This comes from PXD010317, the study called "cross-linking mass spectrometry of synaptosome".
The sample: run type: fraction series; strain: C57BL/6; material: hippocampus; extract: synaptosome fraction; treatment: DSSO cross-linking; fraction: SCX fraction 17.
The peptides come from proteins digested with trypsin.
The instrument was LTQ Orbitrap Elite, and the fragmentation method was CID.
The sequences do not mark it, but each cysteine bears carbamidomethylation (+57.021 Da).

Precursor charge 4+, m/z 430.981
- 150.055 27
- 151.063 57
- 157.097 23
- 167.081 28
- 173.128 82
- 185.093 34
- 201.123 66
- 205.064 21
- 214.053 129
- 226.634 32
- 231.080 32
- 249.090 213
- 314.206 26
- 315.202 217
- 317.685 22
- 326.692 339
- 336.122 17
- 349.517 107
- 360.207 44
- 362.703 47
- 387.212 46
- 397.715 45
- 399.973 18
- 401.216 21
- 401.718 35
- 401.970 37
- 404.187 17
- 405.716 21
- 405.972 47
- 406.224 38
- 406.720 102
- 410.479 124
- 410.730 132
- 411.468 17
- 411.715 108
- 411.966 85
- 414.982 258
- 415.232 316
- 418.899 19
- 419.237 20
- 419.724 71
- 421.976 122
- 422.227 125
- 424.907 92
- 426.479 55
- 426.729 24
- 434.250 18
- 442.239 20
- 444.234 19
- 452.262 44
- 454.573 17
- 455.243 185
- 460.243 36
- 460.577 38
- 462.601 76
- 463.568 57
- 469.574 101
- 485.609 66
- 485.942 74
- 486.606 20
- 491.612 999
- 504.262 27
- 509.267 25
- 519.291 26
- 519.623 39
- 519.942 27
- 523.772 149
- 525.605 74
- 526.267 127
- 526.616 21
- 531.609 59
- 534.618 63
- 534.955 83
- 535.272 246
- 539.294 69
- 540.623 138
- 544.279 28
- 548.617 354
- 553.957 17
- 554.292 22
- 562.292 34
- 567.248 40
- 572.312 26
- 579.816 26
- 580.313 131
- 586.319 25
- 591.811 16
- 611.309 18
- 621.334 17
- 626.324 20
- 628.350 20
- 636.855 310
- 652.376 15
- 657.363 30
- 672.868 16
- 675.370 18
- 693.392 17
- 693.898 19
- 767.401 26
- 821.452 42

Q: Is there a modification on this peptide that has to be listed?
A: Yes, record oxidation on M2.

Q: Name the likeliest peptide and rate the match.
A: TM(+15.99)SLILHAADISHPAK
Confidence: firm, 99%
Could also be: -

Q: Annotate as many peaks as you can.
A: 185.093 b2-CH4SO, 201.123 y2-NH3, 226.634 y4++, 231.080 b2-H2O, 249.090 b2, 314.206 internal SLI, 315.202 y3, 317.685 y6-H2O++, 326.692 y6++, 336.122 b3, 349.517 y10+++, 387.212 y11+++, 397.715 b7-H2O++, 406.720 b7++, 414.982 p-CH4SO++++, 415.232 p-CH4SO++++ 13C, 419.724 y8++, 424.907 y12+++, 426.479 p-H2O++++, 426.729 p-NH3++++, 434.250 y4-H2O, 442.239 b8++, 452.262 y4, 455.243 y9++, 462.601 y13+++, 469.574 b13+++, 491.612 y14+++, 523.772 y10++, 525.605 b15+++, 526.267 b10-H2O++, 535.272 b10++, 539.294 y5, 540.623 y15+++, 544.279 b5-H2O, 562.292 b5, 580.313 y11++, 591.811 b11++, 626.324 b12-H2O++, 636.855 y12++, 652.376 y6, 657.363 b6-H2O, 675.370 b6, 693.392 y13++, 693.898 y13++ 13C, 767.401 y7